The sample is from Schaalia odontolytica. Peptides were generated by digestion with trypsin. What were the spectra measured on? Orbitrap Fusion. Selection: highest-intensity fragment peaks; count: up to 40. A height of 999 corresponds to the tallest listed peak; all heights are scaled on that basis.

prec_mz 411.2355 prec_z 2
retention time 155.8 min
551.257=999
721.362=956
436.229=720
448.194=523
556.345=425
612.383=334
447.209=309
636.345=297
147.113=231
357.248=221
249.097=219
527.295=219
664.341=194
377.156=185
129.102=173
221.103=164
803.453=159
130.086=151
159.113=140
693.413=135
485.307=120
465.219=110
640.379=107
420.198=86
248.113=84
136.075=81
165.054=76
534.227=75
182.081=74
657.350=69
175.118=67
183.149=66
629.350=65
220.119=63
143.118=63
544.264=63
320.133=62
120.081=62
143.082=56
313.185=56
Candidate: QHAGAPIK
Estimated probability: 99%
Formula: C36H60N12O10
Calculated monoisotopic mass: 820.4555 Da
Mass error: +1.1 ppm
Matched intensity: 36%
Protein: Large ribosomal subunit protein uL3 (rplC, A0A0V8RY32)
Position in protein: 6-13
Precursor neutral mass: 820.456 Da
Stretches of unproven order: Q1-H2, G4-A5, P6-I7
Fragment assignments: y1-18 = 129.102 | y1-17 = 130.086 | y1 = 147.113 | b2-18 = 248.113 | b2-17 = 249.097 | b3-17 = 320.133 | y3 = 357.248 | b4-17 = 377.156 | b5-18 = 447.209 | b5-17 = 448.194 | b5 = 465.219 | y5 = 485.307 | b6-18 = 544.264 | y6 = 556.345 | b7-18 = 657.350